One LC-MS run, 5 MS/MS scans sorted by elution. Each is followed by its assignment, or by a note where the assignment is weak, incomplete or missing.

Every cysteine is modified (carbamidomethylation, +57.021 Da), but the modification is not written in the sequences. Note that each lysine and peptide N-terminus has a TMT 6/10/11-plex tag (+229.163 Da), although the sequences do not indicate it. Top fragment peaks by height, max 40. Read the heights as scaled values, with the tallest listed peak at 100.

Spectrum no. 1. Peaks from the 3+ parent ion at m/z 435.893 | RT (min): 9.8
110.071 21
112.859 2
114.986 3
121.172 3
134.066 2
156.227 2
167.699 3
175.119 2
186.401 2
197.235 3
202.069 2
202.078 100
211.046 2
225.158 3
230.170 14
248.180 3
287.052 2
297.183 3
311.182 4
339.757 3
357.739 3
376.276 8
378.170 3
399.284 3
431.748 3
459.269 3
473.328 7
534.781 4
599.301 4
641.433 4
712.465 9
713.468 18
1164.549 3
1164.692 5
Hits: no reliable match

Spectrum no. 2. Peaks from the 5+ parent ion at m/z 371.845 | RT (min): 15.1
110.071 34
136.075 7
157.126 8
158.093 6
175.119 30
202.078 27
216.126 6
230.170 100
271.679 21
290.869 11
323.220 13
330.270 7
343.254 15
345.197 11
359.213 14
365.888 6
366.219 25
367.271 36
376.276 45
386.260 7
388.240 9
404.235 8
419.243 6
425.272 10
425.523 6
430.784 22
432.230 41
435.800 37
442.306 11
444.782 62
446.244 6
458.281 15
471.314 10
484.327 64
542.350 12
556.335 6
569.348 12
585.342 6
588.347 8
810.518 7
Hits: {"DSVKPHKK": "98%"}
Fragment assignments:
ion	m/z
y1	376.276
y2(2+)	367.271
y3(2+)	435.800
y3(3+)	290.869
y4(2+)	484.327
y4(3+)	323.220
y5(3+)	442.306
b1	345.197
b2	432.230
b4(2+)	444.782
a2	404.235
imm H	110.071
intact tag	230.170

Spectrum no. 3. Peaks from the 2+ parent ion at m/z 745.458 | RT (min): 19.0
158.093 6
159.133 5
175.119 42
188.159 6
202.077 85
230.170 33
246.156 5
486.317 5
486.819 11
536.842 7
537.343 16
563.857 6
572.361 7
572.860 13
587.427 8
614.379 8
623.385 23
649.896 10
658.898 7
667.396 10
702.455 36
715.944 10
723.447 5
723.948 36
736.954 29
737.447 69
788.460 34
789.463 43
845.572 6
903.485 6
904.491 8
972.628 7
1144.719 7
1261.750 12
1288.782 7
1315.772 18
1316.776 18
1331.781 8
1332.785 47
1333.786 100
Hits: {"KDGIVTATAR": "95%"}
Source protein: Hotdog fold thioesterase (EU348_03820, A0A411DJ00)
Fragment assignments:
ion	m/z
y1	175.119
y2	246.156
y8	788.460
y9	903.485
b1	587.427
b2	702.455
b5(2+)	486.317
b6(2+)	536.842
b7(2+)	572.361
y1-NH3	158.093
b9-NH3(2+)	649.896
intact tag	230.170

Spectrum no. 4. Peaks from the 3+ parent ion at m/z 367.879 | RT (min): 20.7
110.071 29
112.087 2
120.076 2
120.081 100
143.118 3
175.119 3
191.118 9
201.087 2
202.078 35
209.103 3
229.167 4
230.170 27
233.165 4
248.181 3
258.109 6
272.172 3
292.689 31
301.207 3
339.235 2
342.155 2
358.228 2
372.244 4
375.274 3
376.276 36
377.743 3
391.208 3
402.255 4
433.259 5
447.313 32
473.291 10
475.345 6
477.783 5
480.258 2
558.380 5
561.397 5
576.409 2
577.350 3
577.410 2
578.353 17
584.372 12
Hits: none found

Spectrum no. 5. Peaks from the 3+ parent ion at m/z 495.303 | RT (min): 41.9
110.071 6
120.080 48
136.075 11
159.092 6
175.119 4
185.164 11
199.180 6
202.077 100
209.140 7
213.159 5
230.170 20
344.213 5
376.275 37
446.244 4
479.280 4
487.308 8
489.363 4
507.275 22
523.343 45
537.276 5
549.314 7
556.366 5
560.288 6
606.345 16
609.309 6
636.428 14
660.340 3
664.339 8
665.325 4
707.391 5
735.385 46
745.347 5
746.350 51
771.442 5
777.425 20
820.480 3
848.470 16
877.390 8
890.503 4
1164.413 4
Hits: {"NYVEILFK": "98%"}
Fragment assignments:
ion	m/z
y1	376.275
y2	523.343
y3	636.428
b1	344.213
b2	507.275
b3	606.345
b4	735.385
b5	848.470
a2	479.280
a4	707.391
a5	820.480
imm F	120.080
imm Y	136.075
intact tag	230.170

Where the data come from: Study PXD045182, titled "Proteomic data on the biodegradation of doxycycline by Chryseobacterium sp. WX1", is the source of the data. The biological source of the sample is Chryseobacterium sp. P567. Conditions of this sample: strain: WX1; material: cells; time: 24 h; medium: doxycycline degradation medium. The protease here was trypsin. Spectra were recorded on Orbitrap Exploris 480 using HCD fragmentation.